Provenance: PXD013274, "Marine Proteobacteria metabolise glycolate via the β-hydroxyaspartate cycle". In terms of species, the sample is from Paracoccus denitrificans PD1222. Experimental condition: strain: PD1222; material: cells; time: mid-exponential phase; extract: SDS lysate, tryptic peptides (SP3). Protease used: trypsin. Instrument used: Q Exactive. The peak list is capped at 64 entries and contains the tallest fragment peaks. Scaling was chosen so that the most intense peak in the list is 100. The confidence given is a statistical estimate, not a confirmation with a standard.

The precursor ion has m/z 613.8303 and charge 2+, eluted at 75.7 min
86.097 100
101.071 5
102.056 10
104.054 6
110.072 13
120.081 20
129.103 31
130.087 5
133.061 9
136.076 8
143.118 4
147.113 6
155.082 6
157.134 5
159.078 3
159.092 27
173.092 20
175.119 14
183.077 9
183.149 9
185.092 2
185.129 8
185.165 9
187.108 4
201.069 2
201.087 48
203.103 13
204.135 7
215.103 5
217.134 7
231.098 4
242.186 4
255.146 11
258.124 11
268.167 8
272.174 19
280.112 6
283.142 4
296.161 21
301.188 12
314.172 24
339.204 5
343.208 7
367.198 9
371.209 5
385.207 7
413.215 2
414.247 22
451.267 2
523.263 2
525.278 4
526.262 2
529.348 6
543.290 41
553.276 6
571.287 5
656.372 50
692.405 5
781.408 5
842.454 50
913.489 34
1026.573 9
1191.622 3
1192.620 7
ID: EALAWIEAAPR, confident, 99%
Elemental formula: C56H87N15O16
Calculated mass: 1225.6455 Da
Explained intensity: 70%
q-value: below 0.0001
From protein: UvrABC system protein A (uvrA, A1B4A0)
Protein positions: 448-458
Species: Paracoccus denitrificans
Order not fixed by the main ion series: E1-A2
Annotation:
mz,ion
175.12,y1 +R
272.17,y2 +P
343.21,y3 +A
414.25,y4 +A
543.29,y5 +E
656.37,y6 +I
842.45,y7 +W
913.49,y8 +A
1026.57,y9 +L
201.09,b2 +EA
314.17,b3 +L
385.21,b4 +A
571.29,b5 +W
255.15,y2-NH3
525.28,y5-H2O
526.26,y5-NH3
413.22,y7-NH3^2
183.08,b2-H2O
296.16,b3-H2O
367.20,b4-H2O
553.28,b5-H2O
102.06,a1
173.09,a2
157.13,int(AL-CO)
185.13,int(AL)
258.12,int(AW)
371.21,int(LAW)
86.10,immonium L/I
159.09,immonium W